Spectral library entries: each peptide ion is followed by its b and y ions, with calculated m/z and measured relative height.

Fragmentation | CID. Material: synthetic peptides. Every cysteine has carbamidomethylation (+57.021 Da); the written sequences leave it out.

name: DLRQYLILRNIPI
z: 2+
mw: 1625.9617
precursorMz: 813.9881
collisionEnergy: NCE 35
mz_values: [229.118, 229.155, 342.239, 363.237, 385.219, 395.216, 451.758, 456.282, 508.300, 513.278, 586.351, 612.383, 621.882, 643.372, 676.341, 699.914, 699.933, 725.467, 748.441, 789.425, 838.551, 902.509, 951.635, 1015.594, 1114.698, 1171.695, 1242.757, 1285.738, 1398.822, 1398.858, 1495.874]
intensity_values: [2, 2, 1, 1, 7, 1, 1, 1, 1, 2, 21, 9, 1, 27, 3, 100, 100, 9, 24, 8, 8, 17, 9, 8, 11, 1, 24, 1, 1, 1, 1]
assignment: ["b_2+", "y_2+", "y_3+", "y_6++", "b_3+", "b_6++", "b_7++", "y_4+", "b_8++", "b_4+", "b_9++", "y_5+", "y_10++", "b_10++", "b_5+", "b_11++", "y_11++", "y_6+", "b_12++", "b_6+", "y_7+", "b_7+", "y_8+", "b_8+", "y_9+", "b_9+", "y_10+", "b_10+", "b_11+", "y_11+", "b_12+"]

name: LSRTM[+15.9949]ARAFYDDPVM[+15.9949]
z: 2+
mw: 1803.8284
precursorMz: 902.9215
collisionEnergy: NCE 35
mz_values: [265.122, 357.224, 362.174, 452.245, 458.272, 477.201, 565.253, 592.228, 605.308, 607.311, 664.824, 674.289, 676.345, 722.338, 755.292, 802.863, 820.398, 832.446, 846.379, 973.397, 1050.551, 1213.615, 1328.642, 1443.669, 1448.618, 1639.790]
intensity_values: [1, 1, 5, 1, 1, 4, 1, 2, 2, 1, 29, 1, 1, 100, 2, 3, 12, 1, 3, 1, 1, 1, 3, 6, 1, 2]
assignment: ["y_2+", "b_3+", "y_3+", "b_8++", "b_4+", "y_4+", "y_9++", "y_5+", "b_5+", "b_10++", "b_11++", "y_11++", "b_6+", "b_12++", "y_6+", "y_13++", "b_14++", "b_7+", "y_14++", "y_8+", "b_9+", "b_10+", "b_11+", "b_12+", "y_12+", "b_14+"]

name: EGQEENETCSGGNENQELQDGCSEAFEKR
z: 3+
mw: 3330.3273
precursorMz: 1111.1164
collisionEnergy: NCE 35
mz_values: [315.130, 390.206, 432.257, 433.722, 444.173, 513.737, 542.248, 573.215, 579.325, 599.761, 650.362, 663.791, 687.258, 720.333, 779.405, 784.854, 816.301, 848.883, 866.437, 905.905, 917.348, 970.426, 1026.467, 1027.448, 1055.958, 1077.379, 1083.489, 1084.469, 1127.985, 1164.411, 1198.516, 1208.000, 1221.432, 1278.454, 1323.046, 1326.574, 1392.497, 1439.658, 1509.110, 1521.539, 1568.701, 1601.650, 1635.582, 1696.760, 1763.641, 1810.802, 1892.683]
intensity_values: [1, 1, 7, 3, 4, 3, 47, 2, 16, 44, 20, 26, 6, 55, 10, 45, 6, 14, 29, 45, 7, 24, 6, 32, 44, 11, 33, 100, 75, 5, 7, 92, 4, 2, 28, 6, 4, 2, 22, 3, 1, 2, 2, 1, 4, 1, 3]
assignment: ["b_3+", "y_6++", "y_3+", "y_7++", "b_4+", "y_8++", "y_9++", "b_5+", "y_4+", "y_10++", "y_5+", "y_11++", "b_6+", "y_12++", "y_6+", "y_13++", "b_7+", "y_14++", "y_7+", "y_15++", "b_8+", "y_16++", "y_8+", "y_17++", "y_18++", "b_9+", "y_9+", "y_19++", "y_20++", "b_10+", "y_10+", "y_21++", "b_11+", "b_12+", "y_23++", "y_11+", "b_13+", "y_12+", "y_26++", "b_14+", "y_13+", "y_28++", "b_15+", "y_14+", "b_16+", "y_15+", "b_17+"]

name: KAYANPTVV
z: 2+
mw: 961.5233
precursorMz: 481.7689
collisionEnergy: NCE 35
mz_values: [200.139, 217.155, 318.202, 323.171, 363.203, 373.695, 423.229, 434.240, 529.298, 548.283, 600.335, 645.336, 746.383, 763.398, 834.436, 845.452]
intensity_values: [1, 9, 1, 1, 2, 7, 73, 5, 4, 14, 1, 1, 23, 1, 1, 100]
assignment: ["b_2+", "y_2+", "y_3+", "b_6++", "b_3+", "b_7++", "b_8++", "b_4+", "y_5+", "b_5+", "y_6+", "b_6+", "b_7+", "y_7+", "y_8+", "b_8+"]

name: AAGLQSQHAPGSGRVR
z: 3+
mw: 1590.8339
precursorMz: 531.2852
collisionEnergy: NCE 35
mz_values: [175.119, 200.103, 244.159, 274.187, 313.187, 316.185, 364.712, 397.201, 400.230, 430.288, 441.246, 468.760, 481.246, 487.310, 553.273, 574.342, 576.305, 631.363, 640.334, 656.336, 659.834, 696.876, 709.368, 725.387, 728.416, 760.906, 793.395, 799.453, 864.432, 936.512, 961.485, 1018.506, 1064.571, 1105.538, 1318.661]
intensity_values: [4, 8, 2, 1, 7, 1, 18, 4, 21, 5, 5, 19, 8, 11, 2, 4, 73, 24, 100, 4, 5, 14, 10, 90, 5, 7, 4, 2, 6, 1, 1, 1, 1, 1, 1]
assignment: ["y_1+", "b_3+", "y_4++", "y_2+", "b_4+", "y_6++", "y_7++", "b_8++", "y_8++", "y_3+", "b_5+", "y_9++", "b_10++", "y_4+", "b_12++", "y_5+", "y_11++", "y_6+", "y_12++", "b_7+", "b_14++", "y_13++", "b_15++", "y_14++", "y_7+", "y_15++", "b_8+", "y_8+", "b_9+", "y_9+", "b_10+", "b_11+", "y_10+", "b_12+", "b_14+"]

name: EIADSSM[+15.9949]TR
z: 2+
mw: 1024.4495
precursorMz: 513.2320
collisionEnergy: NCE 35
mz_values: [175.119, 243.134, 276.167, 299.137, 314.171, 356.650, 392.169, 423.202, 429.198, 448.711, 597.266, 603.262, 712.293, 750.297, 783.330, 851.345, 896.414]
intensity_values: [34, 29, 44, 2, 8, 45, 95, 82, 36, 5, 89, 8, 81, 3, 100, 15, 2]
assignment: ["y_1+", "b_2+", "y_2+", "y_5++", "b_3+", "y_6++", "y_7++", "y_3+", "b_4+", "y_8++", "y_5+", "b_6+", "y_6+", "b_7+", "y_7+", "b_8+", "y_8+"]

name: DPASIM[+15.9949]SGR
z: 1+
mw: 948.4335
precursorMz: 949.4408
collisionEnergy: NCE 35
mz_values: [319.172, 371.156, 466.208, 484.240, 579.292, 631.276, 666.324, 718.308, 737.361, 775.329, 834.414]
intensity_values: [1, 1, 1, 1, 1, 1, 1, 1, 2, 1, 100]
assignment: ["y_3+", "b_4+", "y_4+", "b_5+", "y_5+", "b_6+", "y_6+", "b_7+", "y_7+", "b_8+", "y_8+"]

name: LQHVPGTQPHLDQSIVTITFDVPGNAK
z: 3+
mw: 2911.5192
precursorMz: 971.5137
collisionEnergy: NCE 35
mz_values: [288.169, 293.171, 332.193, 367.203, 379.209, 389.214, 431.233, 478.277, 486.267, 531.285, 548.288, 575.330, 581.809, 585.336, 604.830, 631.343, 632.352, 662.344, 687.885, 700.362, 726.373, 731.401, 733.399, 769.889, 795.430, 847.431, 861.458, 875.965, 909.486, 926.489, 948.479, 958.510, 978.015, 983.031, 1026.542, 1033.555, 1061.563, 1090.571, 1095.569, 1141.095, 1162.610, 1164.603, 1169.605, 1214.137, 1261.679, 1262.663, 1267.666, 1291.174, 1323.680, 1348.196, 1374.763, 1451.739, 1461.795, 1538.771, 1589.853, 1651.855, 1704.880, 1750.923, 1851.971, 1955.023]
intensity_values: [1, 1, 1, 1, 18, 3, 1, 58, 48, 1, 3, 2, 3, 31, 6, 1, 3, 9, 2, 23, 10, 1, 3, 13, 3, 49, 19, 95, 9, 46, 87, 4, 3, 39, 26, 52, 30, 1, 2, 5, 60, 55, 3, 100, 46, 37, 31, 2, 6, 5, 7, 1, 5, 1, 6, 2, 3, 1, 6, 1]
assignment: ["b_5++", "y_6++", "y_3+", "b_7++", "b_3+", "y_4+", "b_8++", "b_4+", "y_5+", "y_10++", "b_10++", "b_5+", "y_11++", "y_6+", "b_11++", "y_12++", "b_6+", "b_12++", "y_13++", "y_7+", "b_13++", "y_14++", "b_7+", "b_14++", "y_15++", "y_8+", "b_8+", "b_16++", "y_17++", "b_17++", "y_9+", "b_9+", "y_18++", "b_18++", "y_19++", "b_19++", "y_10+", "y_20++", "b_10+", "y_21++", "y_11+", "b_21++", "y_22++", "b_22++", "y_12+", "b_23++", "y_24++", "b_24++", "b_12+", "b_25++", "y_13+", "b_13+", "y_14+", "b_14+", "y_15+", "b_15+", "y_16+", "b_16+", "b_17+", "y_18+"]

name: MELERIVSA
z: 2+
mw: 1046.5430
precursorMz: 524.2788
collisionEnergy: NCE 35
mz_values: [177.087, 261.090, 276.155, 330.163, 374.174, 386.705, 389.239, 394.237, 436.239, 458.759, 479.755, 503.217, 545.341, 659.318, 674.383, 772.402, 787.467, 871.471, 916.510, 958.503]
intensity_values: [32, 23, 4, 1, 9, 8, 4, 3, 24, 3, 54, 6, 5, 5, 12, 24, 45, 100, 6, 4]
assignment: ["y_2+", "b_2+", "y_3+", "b_5++", "b_3+", "b_6++", "y_4+", "y_7++", "b_7++", "y_8++", "b_8++", "b_4+", "y_5+", "b_5+", "y_6+", "b_6+", "y_7+", "b_7+", "y_8+", "b_8+"]

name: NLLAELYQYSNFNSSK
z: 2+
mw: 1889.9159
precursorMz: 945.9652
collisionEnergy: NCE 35
mz_values: [321.177, 341.218, 412.255, 435.220, 537.746, 541.298, 582.288, 619.278, 654.382, 696.331, 740.341, 775.860, 783.363, 817.445, 832.402, 888.944, 945.504, 946.427, 1074.485, 1108.567, 1195.599, 1237.548, 1309.642, 1350.632, 1456.711, 1479.675, 1550.712, 1570.754, 1657.786, 1663.796, 1744.818]
intensity_values: [12, 14, 9, 26, 1, 16, 30, 5, 38, 63, 1, 4, 100, 36, 27, 2, 1, 1, 73, 64, 39, 96, 12, 31, 30, 27, 25, 17, 9, 4, 5]
assignment: ["y_3+", "b_3+", "b_4+", "y_4+", "y_9++", "b_5+", "y_5+", "y_10++", "b_6+", "y_6+", "y_12++", "y_13++", "y_7+", "b_7+", "y_14++", "y_15++", "b_8+", "y_8+", "y_9+", "b_9+", "b_10+", "y_10+", "b_11+", "y_11+", "b_12+", "y_12+", "y_13+", "b_13+", "b_14+", "y_14+", "b_15+"]

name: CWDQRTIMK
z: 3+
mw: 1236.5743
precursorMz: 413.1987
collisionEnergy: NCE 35
mz_values: [139.580, 147.113, 196.122, 246.646, 278.153, 347.117, 373.656, 388.726, 391.237, 424.179, 446.239, 462.144, 480.721, 492.285, 539.279, 546.242, 590.203, 648.386, 746.304, 776.445, 847.352, 891.472, 960.436]
intensity_values: [1, 2, 1, 1, 1, 4, 1, 100, 2, 1, 13, 29, 2, 1, 4, 2, 1, 1, 1, 1, 1, 1, 1]
assignment: ["y_2++", "y_1+", "y_3++", "y_4++", "y_2+", "b_2+", "b_5++", "y_6++", "y_3+", "b_6++", "y_7++", "b_3+", "b_7++", "y_4+", "y_8++", "b_8++", "b_4+", "y_5+", "b_5+", "y_6+", "b_6+", "y_7+", "b_7+"]

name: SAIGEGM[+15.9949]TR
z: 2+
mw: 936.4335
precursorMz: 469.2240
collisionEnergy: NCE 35
mz_values: [159.076, 175.119, 272.160, 276.167, 305.137, 329.182, 333.647, 390.189, 423.202, 425.708, 458.225, 480.223, 515.246, 609.266, 662.281, 666.288, 763.329, 779.372, 850.409]
intensity_values: [4, 3, 15, 3, 1, 5, 1, 100, 3, 3, 13, 26, 1, 13, 2, 71, 1, 9, 1]
assignment: ["b_2+", "y_1+", "b_3+", "y_2+", "y_5++", "b_4+", "y_6++", "y_7++", "y_3+", "y_8++", "b_5+", "y_4+", "b_6+", "y_5+", "b_7+", "y_6+", "b_8+", "y_7+", "y_8+"]

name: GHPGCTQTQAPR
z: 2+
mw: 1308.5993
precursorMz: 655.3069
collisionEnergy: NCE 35
mz_values: [195.088, 272.172, 292.140, 343.209, 401.214, 471.267, 481.230, 509.193, 558.267, 572.315, 801.421, 961.452, 967.405, 1018.473, 1038.442, 1115.526, 1135.495]
intensity_values: [5, 2, 1, 1, 1, 1, 1, 1, 100, 2, 2, 4, 1, 3, 3, 24, 1]
assignment: ["b_2+", "y_2+", "b_3+", "y_3+", "y_7++", "y_4+", "y_8++", "b_5+", "y_10++", "y_5+", "y_7+", "y_8+", "b_9+", "y_9+", "b_10+", "y_10+", "b_11+"]

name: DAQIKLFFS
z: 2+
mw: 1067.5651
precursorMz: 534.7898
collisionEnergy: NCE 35
mz_values: [187.071, 253.118, 315.130, 321.186, 335.200, 377.729, 400.187, 408.734, 428.214, 441.758, 477.276, 482.269, 513.271, 556.309, 641.366, 669.393, 754.450, 816.461, 882.508, 953.545, 963.530]
intensity_values: [8, 50, 47, 1, 1, 1, 17, 5, 55, 89, 4, 85, 16, 8, 83, 21, 83, 100, 13, 1, 62]
assignment: ["b_2+", "y_2+", "b_3+", "y_5++", "b_6++", "y_6++", "y_3+", "b_7++", "b_4+", "y_7++", "y_8++", "b_8++", "y_4+", "b_5+", "y_5+", "b_6+", "y_6+", "b_7+", "y_7+", "y_8+", "b_8+"]